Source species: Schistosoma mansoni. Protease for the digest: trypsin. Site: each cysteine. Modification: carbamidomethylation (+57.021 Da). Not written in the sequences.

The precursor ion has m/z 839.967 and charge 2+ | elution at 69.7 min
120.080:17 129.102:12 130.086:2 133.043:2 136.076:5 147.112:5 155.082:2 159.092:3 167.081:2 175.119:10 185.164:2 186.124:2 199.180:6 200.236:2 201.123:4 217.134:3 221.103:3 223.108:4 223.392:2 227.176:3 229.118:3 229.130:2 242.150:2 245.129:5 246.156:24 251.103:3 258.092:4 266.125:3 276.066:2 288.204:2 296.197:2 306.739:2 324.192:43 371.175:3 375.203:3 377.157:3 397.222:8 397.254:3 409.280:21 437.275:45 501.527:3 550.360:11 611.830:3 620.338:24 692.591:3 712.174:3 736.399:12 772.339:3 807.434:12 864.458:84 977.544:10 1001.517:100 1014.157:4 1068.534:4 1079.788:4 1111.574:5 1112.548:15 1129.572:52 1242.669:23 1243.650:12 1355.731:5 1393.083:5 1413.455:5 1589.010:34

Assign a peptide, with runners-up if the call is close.
[Gln->pyro-Glu]-QIVLLQHGAFTLEAR (confidence 0.99)

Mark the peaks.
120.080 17 imm(F)
129.102 12 ?
130.086 2 ?
133.043 2 ?
136.076 5 ?
147.112 5 ?
155.082 2 ?
159.092 3 ?
167.081 2 ?
175.119 10 y1+
185.164 2 ?
186.124 2 ?
199.180 6 int. LL-CO
200.236 2 ?
201.123 4 ?
217.134 3 ?
221.103 3 ?
223.108 4 ?
223.392 2 ?
227.176 3 int. LL
229.118 3 ?
229.130 2 y2-NH3+
242.150 2 int. LQ
245.129 5 ?
246.156 24 y2+
251.103 3 ?
258.092 4 ?
266.125 3 int. QH
276.066 2 ?
288.204 2 ?
296.197 2 a3+
306.739 2 ?
324.192 43 b3+
371.175 3 ?
375.203 3 ?
377.157 3 ?
397.222 8 ?
397.254 3 ?
409.280 21 a4+
437.275 45 b4+
501.527 3 ?
550.360 11 b5+
611.830 3 ?
620.338 24 ?
692.591 3 ?
712.174 3 ?
736.399 12 y6+
772.339 3 ?
807.434 12 y7+
864.458 84 y8+
977.544 10 ?
1001.517 100 y9+
1014.157 4 ?
1068.534 4 ?
1079.788 4 ?
1111.574 5 y10-H2O+
1112.548 15 y10-NH3+
1129.572 52 y10+
1242.669 23 y11+
1243.650 12 ?
1355.731 5 ?
1393.083 5 ?
1413.455 5 ?
1589.010 34 ?

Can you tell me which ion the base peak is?
m/z 1001.517 is due to y9+, that is, the last 9 residues (HGAFTLEAR), charge 1+.

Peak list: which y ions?
y1, y2, y6, y7, y8, y9, y10 and y11.

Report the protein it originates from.
Heat shock protein 70 (Hsp70)-4, putative (C4QFX9), residues 450 to 464; it is shared, with other genes numbering 2.